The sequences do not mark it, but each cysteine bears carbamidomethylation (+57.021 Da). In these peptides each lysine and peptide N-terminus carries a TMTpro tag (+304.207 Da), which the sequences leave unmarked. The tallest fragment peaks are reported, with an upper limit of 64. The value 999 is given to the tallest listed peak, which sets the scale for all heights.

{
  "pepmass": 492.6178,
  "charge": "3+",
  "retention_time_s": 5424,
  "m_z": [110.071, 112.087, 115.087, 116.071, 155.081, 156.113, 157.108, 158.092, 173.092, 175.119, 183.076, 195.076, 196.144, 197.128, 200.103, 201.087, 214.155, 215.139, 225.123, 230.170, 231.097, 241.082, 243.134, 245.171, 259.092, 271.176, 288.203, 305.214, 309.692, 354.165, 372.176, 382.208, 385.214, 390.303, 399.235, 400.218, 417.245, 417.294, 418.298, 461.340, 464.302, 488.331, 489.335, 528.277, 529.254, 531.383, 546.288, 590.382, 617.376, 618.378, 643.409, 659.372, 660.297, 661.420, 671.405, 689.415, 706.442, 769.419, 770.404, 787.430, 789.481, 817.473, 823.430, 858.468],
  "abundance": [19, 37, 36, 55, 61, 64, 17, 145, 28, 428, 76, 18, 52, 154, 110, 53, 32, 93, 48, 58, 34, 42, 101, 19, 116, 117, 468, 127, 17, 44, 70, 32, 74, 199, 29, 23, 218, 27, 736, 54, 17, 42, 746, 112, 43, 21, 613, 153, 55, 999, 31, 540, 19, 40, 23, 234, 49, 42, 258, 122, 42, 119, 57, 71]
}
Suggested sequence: LAEAQIEELR (0.99)
PTMs: only the fixed ones
Precursor mass error: -0.0 ppm
Bonds covered: 9 of 9
From protein: Diablo IAP-binding mitochondrial protein (DIABLO, Q9NR28)
Species: Homo sapiens
Observed mass: 1474.832 Da
Stretches of unproven order: none
Annotated peaks:
  175.12 y1 +R
  288.20 y2 +L
  417.25 y3 +E
  546.29 y4 +E
  659.37 y5 +I
  787.43 y6 +Q
  858.47 y7 +A
  418.30 b1 +L
  489.34 b2 +A
  618.38 b3 +E
  689.42 b4 +A
  817.47 b5 +Q
  157.11 y1-H2O
  158.09 y1-NH3
  271.18 y2-NH3
  399.24 y3-H2O
  400.22 y3-NH3
  528.28 y4-H2O
  769.42 y6-H2O
  770.40 y6-NH3
  385.21 y6-H2O++
  671.41 b4-H2O
  390.30 a1
  461.34 a2
  590.38 a3
  661.42 a4
  789.48 a5
  173.09 int(AE-CO)
  183.08 int(AE-H2O)
  200.10 int(AQ)
  201.09 int(AE)
  215.14 int(IE-CO)
  225.12 int(IE-H2O)
  231.10 int(EE-CO)
  241.08 int(EE-H2O)
  243.13 int(IE)
  259.09 int(EE)
  354.17 int(IEE-H2O)
  372.18 int(IEE)
  112.09 immonium R-NH3
  305.21 whole tag

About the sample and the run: The sample originates from Homo sapiens. Enzyme used for proteolysis: trypsin. Spectra were acquired by HCD fragmentation; the instrument was Orbitrap Exploris 480.